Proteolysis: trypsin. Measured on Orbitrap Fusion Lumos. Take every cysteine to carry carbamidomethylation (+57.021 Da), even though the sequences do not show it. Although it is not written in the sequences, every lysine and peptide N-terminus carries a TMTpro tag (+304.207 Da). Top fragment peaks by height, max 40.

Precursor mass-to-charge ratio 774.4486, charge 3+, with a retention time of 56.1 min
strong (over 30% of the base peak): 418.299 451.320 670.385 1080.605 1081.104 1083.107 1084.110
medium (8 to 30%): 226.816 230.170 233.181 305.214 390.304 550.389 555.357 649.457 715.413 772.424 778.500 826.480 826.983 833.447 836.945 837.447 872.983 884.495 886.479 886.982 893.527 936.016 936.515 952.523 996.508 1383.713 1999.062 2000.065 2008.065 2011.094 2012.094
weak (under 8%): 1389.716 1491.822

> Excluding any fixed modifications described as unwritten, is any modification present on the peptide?
None to report.

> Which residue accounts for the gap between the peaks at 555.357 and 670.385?
The spacing comes out at 115.028. That corresponds to aspartate (D), residue mass 115.027.

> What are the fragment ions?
{"451.32": "y1 +K", "550.39": "y2 +V", "649.46": "y3 +V", "778.50": "y4 +E", "893.53": "y5 +D", "826.48": "y8++ +YYK", "952.52": "y10++ +HD", "418.30": "b1 +L", "555.36": "b2 +H", "670.39": "b3 +D", "833.45": "b4 +Y", "996.51": "b5 +Y", "772.42": "b7++ +KD", "836.95": "b8++ +E", "886.48": "b9++ +V", "936.02": "b10++ +V", "390.30": "a1", "305.21": "intact tag", "826.98": "y8++ isotope", "837.45": "b8++ isotope", "886.98": "b9++ isotope", "936.52": "b10++ isotope"}

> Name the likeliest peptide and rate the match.
LHDYYKDEVVK (confidence 0.99)

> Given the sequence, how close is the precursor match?
The computed m/z is 774.4489; the error is therefore -0.4 ppm.

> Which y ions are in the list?
y1, y2, y3, y4, y5, y8 and y10.

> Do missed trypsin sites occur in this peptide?
The count is 1, after K6.